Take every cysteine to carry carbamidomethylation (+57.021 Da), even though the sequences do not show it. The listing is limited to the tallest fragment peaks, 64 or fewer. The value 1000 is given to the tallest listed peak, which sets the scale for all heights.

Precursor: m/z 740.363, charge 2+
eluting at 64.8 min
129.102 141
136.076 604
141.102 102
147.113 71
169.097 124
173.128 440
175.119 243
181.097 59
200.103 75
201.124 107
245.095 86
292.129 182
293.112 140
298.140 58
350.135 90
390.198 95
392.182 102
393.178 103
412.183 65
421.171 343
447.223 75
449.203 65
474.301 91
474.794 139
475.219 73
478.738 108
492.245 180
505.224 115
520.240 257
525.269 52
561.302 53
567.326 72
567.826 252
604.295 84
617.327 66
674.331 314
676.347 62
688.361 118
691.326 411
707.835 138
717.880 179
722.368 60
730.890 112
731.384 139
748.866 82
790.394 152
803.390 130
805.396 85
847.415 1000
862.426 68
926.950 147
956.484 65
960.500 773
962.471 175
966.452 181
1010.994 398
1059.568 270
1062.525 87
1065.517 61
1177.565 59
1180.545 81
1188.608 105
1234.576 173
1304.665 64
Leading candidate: AGYEVIGVSVDNEK
Reliability: 0.90
Calculated monoisotopic mass: 1478.7253 Da
Bond coverage: 11 of 13
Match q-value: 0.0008
Residues whose order the peaks leave open: A1-G2, N12-E13
Annotation:
129.102 y1-H2O+
136.076 immonium Y
147.113 y1+
292.129 b3+
293.112 internal-YE
350.135 internal-GYE
390.198 y3+
392.182 internal-YEV
393.178 a4+
421.171 b4+
449.203 internal-GYEV
492.245 a5+
505.224 y4+
520.240 b5+
604.295 y5+
676.347 y12++
691.326 y6+
790.394 y7+
847.415 y8+
960.500 y9+
1059.568 y10+
1188.608 y11+

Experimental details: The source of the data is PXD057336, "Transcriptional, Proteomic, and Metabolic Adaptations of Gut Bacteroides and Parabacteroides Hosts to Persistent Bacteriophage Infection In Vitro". The protease here was trypsin. Acquisition: HCD on Orbitrap Exploris 480.